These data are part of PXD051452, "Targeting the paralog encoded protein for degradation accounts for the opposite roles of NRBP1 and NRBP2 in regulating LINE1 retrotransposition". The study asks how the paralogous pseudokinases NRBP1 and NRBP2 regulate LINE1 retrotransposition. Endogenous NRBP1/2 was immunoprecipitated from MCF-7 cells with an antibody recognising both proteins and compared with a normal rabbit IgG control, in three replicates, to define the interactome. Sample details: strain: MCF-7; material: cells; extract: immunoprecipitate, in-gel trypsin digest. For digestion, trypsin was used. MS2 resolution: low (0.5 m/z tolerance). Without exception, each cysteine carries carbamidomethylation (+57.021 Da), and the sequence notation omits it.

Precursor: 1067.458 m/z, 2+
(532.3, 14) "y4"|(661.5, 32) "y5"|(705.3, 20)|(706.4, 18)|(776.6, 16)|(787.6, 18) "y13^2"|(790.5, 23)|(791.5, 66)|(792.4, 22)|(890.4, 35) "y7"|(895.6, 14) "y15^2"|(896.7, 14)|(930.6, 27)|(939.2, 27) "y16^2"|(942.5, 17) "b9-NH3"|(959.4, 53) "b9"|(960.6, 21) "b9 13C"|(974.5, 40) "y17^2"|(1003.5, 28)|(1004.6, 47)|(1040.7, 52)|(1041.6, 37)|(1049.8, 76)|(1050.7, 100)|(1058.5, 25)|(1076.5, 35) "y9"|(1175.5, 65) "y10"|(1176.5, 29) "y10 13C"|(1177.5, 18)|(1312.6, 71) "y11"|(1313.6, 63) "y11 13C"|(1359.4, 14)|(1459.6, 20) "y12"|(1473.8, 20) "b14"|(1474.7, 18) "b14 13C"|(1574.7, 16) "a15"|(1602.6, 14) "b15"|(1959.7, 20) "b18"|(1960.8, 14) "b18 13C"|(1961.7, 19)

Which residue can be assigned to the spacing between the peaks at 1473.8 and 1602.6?
The observed gap, 128.8, agrees with the residue mass of glutamate (E), 129.0.

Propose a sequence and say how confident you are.
VSASSENFHVGENDENQDR [99%]

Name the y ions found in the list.
y4, y5, y7, y9, y10, y11, y12, y13, y15, y16 and y17.

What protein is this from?
Sodium- and chloride-dependent neutral and basic amino acid transporter B(0+) (SLC6A14, Q9UN76), residues 18 to 36.

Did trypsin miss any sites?
None present.

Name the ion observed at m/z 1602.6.
m/z 1602.6 is identified as b15, representing the first 15 residues (VSASSENFHVGENDE), charge 1+.